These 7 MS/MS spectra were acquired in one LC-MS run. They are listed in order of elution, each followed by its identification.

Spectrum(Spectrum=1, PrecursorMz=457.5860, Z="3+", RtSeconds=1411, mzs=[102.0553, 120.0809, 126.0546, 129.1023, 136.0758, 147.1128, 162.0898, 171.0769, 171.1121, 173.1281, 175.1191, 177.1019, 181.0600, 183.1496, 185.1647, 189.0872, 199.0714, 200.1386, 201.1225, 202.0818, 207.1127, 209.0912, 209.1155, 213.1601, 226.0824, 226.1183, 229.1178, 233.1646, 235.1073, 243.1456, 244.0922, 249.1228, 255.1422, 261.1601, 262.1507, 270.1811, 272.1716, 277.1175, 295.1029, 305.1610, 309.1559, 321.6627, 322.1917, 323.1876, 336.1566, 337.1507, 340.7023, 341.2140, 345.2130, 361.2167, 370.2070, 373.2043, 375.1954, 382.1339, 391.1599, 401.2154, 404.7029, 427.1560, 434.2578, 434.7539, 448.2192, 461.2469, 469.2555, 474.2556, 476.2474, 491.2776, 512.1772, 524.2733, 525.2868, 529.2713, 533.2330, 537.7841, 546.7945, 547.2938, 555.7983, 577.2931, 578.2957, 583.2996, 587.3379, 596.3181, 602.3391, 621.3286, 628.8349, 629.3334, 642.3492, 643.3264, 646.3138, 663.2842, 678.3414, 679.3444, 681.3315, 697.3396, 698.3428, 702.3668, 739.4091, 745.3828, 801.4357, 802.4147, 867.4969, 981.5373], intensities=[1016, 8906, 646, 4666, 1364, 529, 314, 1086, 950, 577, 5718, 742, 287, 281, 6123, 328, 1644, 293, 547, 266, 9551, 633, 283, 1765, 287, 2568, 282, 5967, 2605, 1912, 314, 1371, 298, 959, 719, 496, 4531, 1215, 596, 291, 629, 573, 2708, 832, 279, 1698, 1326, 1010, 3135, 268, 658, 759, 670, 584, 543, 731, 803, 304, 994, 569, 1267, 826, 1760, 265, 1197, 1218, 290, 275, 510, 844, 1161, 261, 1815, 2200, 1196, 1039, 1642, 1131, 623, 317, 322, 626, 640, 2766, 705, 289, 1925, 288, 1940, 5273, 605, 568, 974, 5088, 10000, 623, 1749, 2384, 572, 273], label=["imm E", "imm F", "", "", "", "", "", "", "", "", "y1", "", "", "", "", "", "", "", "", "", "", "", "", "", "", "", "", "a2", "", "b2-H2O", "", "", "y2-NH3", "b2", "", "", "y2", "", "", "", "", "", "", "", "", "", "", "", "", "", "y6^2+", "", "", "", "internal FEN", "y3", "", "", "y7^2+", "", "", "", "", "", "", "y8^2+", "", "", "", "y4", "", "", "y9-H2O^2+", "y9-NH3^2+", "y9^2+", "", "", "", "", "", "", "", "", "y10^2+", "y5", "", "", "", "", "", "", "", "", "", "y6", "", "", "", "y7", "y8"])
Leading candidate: LFENKPLQEPR (confident)
Elemental formula: C62H99N17O18
Backbone bonds with an ion: 10 of 10
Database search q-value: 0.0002
Protein's organism: Psylliodes chrysocephalus

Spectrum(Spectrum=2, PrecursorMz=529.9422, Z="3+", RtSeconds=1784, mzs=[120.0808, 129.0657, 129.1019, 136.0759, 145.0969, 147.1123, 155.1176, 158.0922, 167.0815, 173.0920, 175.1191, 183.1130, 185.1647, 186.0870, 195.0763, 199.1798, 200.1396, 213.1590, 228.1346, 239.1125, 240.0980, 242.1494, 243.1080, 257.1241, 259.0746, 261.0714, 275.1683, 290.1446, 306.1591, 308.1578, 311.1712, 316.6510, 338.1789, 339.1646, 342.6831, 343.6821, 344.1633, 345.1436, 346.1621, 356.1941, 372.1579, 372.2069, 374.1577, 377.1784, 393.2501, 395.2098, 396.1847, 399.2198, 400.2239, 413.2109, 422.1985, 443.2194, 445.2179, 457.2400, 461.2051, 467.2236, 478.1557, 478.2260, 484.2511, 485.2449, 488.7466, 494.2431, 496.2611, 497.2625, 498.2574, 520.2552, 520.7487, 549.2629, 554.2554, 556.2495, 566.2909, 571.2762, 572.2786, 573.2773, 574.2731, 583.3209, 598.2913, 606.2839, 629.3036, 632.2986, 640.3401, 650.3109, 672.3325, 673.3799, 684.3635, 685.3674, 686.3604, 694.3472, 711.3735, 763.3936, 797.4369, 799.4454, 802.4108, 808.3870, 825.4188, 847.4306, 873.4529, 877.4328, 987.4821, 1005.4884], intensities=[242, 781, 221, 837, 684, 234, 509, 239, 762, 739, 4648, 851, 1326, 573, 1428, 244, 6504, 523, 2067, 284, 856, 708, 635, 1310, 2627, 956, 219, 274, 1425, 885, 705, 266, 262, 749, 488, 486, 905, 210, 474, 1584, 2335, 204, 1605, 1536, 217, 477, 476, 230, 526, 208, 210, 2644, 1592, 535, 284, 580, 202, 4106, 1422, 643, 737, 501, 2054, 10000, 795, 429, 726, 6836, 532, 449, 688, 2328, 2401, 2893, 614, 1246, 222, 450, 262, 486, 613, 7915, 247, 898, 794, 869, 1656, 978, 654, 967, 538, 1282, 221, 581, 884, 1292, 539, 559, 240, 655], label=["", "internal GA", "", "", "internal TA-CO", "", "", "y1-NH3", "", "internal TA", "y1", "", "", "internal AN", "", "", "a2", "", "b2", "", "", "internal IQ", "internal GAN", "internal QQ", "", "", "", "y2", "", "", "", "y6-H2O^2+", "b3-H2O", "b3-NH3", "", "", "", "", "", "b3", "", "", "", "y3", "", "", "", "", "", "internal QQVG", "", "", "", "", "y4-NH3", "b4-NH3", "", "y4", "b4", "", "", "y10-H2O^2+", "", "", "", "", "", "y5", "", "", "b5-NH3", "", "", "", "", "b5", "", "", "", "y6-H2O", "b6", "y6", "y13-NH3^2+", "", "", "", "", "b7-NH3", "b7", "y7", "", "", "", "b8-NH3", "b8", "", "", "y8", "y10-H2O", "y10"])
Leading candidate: NIQQVGANLTATSDR (confident)
Elemental formula: C64H110N22O25
Backbone bonds with an ion: 13 of 14
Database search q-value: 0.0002
Protein's organism: Psylliodes chrysocephalus

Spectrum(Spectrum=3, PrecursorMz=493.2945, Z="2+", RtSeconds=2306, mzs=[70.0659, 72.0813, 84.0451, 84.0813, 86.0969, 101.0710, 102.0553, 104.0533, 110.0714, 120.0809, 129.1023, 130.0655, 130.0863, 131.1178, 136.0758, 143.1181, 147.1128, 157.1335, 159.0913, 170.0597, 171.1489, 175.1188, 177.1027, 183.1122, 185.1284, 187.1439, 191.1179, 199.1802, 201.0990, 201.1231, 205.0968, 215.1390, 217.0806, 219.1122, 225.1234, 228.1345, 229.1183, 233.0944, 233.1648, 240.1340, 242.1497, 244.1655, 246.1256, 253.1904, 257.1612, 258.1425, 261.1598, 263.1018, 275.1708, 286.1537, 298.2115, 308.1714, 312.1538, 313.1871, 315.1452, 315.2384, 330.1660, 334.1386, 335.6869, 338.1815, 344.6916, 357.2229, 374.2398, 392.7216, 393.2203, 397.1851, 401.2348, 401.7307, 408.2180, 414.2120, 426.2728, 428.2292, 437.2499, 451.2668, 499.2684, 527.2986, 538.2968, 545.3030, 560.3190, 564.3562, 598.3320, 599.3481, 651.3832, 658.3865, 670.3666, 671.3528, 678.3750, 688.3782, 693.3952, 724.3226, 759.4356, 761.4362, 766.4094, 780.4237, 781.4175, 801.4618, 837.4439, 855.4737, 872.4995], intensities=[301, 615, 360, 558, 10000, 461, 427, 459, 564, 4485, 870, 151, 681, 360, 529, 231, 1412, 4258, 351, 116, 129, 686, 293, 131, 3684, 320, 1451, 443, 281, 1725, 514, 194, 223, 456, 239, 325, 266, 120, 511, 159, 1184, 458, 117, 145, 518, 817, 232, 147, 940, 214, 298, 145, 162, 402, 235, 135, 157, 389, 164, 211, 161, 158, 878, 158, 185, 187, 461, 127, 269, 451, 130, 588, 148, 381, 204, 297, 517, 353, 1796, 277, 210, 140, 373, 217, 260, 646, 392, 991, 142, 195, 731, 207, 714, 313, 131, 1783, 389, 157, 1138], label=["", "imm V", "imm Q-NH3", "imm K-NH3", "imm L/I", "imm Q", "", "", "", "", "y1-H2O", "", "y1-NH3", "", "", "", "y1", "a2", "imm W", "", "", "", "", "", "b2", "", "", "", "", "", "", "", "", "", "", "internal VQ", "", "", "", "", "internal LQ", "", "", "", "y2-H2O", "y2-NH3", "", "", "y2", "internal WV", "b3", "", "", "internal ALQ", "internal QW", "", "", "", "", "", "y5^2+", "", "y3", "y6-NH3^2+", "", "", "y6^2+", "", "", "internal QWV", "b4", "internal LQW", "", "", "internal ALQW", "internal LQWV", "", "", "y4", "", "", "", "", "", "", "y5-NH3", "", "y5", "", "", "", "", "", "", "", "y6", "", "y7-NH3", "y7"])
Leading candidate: LALQWVQK (confident)
Elemental formula: C47H76N12O11
Backbone bonds with an ion: 7 of 7
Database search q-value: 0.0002
Protein's organism: Psylliodes chrysocephalus

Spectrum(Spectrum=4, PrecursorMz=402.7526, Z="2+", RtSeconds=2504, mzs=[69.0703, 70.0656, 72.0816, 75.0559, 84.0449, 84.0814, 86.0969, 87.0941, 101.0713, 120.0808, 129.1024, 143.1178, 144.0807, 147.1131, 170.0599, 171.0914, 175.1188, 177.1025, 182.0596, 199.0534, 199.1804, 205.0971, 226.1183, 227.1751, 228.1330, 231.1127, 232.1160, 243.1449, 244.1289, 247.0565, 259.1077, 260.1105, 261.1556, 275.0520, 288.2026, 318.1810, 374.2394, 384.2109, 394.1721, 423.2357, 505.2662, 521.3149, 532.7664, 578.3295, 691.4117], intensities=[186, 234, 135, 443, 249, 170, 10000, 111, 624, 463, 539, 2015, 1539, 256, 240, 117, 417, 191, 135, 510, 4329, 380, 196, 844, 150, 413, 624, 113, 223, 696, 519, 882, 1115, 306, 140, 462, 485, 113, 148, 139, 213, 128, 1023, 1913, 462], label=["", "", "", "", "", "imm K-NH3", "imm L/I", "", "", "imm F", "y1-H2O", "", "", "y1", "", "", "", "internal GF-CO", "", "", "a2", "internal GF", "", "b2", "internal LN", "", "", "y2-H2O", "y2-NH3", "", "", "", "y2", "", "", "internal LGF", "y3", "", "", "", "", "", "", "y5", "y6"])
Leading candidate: LLGFLNK (confident)
Elemental formula: C39H65N9O9
Backbone bonds with an ion: 5 of 6
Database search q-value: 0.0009
Protein's organism: Psylliodes chrysocephalus

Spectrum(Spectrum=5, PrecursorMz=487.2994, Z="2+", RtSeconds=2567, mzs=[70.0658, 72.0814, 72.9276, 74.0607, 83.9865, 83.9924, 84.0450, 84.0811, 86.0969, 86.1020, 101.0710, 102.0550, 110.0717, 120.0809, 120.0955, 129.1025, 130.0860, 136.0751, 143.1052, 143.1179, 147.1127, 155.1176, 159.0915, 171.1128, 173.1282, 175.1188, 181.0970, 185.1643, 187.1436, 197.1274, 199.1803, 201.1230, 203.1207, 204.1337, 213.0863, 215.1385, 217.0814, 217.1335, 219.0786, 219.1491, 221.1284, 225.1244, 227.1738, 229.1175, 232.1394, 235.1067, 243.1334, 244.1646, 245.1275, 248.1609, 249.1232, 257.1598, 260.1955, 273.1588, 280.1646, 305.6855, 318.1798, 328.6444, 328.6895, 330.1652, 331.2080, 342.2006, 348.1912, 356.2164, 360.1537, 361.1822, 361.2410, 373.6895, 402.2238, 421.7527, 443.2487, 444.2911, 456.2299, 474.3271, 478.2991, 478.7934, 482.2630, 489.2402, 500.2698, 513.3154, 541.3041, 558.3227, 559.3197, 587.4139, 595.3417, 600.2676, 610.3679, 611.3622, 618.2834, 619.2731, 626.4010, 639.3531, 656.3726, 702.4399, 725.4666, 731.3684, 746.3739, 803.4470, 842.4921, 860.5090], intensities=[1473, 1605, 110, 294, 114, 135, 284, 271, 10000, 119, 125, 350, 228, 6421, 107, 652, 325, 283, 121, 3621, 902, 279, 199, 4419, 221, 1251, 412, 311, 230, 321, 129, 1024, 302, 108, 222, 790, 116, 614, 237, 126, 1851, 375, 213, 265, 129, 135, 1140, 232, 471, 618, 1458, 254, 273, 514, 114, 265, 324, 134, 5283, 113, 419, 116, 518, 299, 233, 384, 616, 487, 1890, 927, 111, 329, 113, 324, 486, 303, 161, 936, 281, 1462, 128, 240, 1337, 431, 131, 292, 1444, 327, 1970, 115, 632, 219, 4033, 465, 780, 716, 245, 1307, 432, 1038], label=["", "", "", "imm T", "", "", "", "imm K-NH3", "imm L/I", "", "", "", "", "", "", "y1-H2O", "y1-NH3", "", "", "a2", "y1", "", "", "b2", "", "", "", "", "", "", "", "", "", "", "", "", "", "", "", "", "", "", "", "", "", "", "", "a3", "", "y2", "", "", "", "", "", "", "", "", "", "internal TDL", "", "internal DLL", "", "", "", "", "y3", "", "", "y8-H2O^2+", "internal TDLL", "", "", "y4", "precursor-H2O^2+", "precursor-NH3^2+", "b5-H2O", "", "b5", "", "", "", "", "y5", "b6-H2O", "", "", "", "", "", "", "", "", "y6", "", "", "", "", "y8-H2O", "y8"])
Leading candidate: LGTDLLLTK (confident)
Elemental formula: C44H80N10O14
Backbone bonds with an ion: 8 of 8
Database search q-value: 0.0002
Protein's organism: Psylliodes chrysocephalus

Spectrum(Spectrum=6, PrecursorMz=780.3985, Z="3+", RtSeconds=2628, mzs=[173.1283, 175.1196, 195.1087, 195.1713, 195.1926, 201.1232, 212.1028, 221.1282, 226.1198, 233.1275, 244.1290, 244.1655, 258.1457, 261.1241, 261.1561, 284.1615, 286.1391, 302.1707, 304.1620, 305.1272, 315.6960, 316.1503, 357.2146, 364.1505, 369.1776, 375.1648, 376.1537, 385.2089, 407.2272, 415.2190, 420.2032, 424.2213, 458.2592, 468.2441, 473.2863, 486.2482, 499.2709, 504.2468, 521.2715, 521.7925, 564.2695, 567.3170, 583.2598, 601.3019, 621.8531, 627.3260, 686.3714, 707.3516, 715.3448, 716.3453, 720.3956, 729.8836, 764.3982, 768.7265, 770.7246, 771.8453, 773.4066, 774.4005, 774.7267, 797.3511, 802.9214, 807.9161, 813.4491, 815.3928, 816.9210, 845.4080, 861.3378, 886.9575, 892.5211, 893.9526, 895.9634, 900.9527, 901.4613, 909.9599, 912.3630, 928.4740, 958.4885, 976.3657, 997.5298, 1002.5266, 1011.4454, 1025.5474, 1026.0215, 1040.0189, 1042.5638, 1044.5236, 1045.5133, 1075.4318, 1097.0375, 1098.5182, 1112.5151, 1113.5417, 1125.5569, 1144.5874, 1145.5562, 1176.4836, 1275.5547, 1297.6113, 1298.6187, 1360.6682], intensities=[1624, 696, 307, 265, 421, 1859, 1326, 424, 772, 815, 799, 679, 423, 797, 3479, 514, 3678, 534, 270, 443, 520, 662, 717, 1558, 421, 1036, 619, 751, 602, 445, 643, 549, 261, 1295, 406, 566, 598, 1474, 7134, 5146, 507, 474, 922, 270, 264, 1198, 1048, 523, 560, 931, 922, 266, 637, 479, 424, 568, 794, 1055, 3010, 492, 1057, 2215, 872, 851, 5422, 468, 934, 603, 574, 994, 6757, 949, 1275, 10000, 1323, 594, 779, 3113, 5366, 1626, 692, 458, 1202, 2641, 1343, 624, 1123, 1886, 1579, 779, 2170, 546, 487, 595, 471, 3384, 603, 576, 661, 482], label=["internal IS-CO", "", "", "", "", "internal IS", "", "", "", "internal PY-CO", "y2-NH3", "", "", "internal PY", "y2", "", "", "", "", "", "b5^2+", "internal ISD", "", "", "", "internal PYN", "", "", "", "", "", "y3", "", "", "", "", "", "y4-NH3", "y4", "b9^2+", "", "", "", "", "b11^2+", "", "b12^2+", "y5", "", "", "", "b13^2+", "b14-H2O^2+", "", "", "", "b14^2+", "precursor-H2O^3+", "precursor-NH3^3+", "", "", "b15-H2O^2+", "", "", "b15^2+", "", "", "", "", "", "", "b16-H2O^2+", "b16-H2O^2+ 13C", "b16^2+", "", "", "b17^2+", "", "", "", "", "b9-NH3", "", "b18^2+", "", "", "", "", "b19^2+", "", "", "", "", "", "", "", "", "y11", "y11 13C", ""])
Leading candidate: RGIFRPISDISESSSWPYNK (confident)
Elemental formula: C105H159N29O32
Backbone bonds with an ion: 11 of 19
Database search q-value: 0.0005
Protein's organism: Psylliodes chrysocephalus
Likely co-fragmented peptide: VGEVTVDMM[Oxidation]YGGMR [z=2] - y1 175.1196, b3 286.1391, b4 385.2089, y4 420.2032, y7 861.3378, y8 976.3657, y9 1075.4318, y10 1176.4836, y11 1275.5547

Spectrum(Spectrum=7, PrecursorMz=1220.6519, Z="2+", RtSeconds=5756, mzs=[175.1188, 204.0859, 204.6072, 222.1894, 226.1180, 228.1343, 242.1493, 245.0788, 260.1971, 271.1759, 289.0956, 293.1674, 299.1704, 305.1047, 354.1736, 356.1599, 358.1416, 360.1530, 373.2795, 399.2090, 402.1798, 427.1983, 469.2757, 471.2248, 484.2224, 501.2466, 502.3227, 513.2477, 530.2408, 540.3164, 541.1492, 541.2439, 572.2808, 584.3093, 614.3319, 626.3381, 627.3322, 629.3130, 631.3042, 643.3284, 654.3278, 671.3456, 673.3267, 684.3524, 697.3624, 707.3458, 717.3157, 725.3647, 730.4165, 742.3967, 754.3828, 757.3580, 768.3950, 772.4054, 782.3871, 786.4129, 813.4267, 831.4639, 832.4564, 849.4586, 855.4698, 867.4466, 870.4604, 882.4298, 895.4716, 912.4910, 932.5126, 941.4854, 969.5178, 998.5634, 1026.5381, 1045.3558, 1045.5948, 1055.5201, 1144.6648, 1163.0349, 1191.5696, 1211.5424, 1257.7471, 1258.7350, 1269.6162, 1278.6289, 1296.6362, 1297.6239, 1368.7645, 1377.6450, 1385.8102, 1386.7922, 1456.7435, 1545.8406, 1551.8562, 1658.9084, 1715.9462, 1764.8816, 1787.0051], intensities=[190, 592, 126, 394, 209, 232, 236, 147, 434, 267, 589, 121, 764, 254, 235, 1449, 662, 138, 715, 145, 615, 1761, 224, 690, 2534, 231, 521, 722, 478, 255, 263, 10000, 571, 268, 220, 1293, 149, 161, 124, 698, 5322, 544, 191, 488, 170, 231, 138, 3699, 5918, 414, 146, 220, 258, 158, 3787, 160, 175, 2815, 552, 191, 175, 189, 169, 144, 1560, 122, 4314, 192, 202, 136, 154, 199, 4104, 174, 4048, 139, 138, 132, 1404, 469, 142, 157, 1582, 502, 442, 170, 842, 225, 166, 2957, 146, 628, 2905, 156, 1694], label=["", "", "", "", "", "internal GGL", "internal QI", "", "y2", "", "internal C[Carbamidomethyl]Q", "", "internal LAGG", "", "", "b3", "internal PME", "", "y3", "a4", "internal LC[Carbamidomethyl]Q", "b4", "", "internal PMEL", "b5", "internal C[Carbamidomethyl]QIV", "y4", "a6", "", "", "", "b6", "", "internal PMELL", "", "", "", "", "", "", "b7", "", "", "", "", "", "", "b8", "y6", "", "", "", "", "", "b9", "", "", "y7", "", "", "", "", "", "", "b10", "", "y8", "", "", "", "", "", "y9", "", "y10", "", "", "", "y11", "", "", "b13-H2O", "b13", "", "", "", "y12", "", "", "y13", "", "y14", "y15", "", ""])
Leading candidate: [Gln->pyro-Glu]-QMLAGGLAGLC[Carbamidomethyl]QIVITTPMELLK (confident)
Elemental formula: C108H186N26O31S3
Backbone bonds with an ion: 18 of 22
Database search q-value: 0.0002
Protein's organism: Psylliodes chrysocephalus

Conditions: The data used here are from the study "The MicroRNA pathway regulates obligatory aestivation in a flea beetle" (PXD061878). Species sampled: Psylliodes chrysocephalus. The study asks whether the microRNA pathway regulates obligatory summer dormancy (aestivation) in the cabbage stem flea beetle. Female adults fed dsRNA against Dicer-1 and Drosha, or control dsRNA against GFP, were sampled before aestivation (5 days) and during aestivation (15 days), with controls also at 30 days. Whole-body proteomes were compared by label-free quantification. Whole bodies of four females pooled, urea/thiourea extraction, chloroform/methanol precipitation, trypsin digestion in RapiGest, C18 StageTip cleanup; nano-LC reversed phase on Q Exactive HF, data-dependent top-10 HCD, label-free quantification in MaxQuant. Experimental condition: material: whole body, adult females (pool of 4). Protein cleavage by trypsin. The spectra were recorded with HCD fragmentation.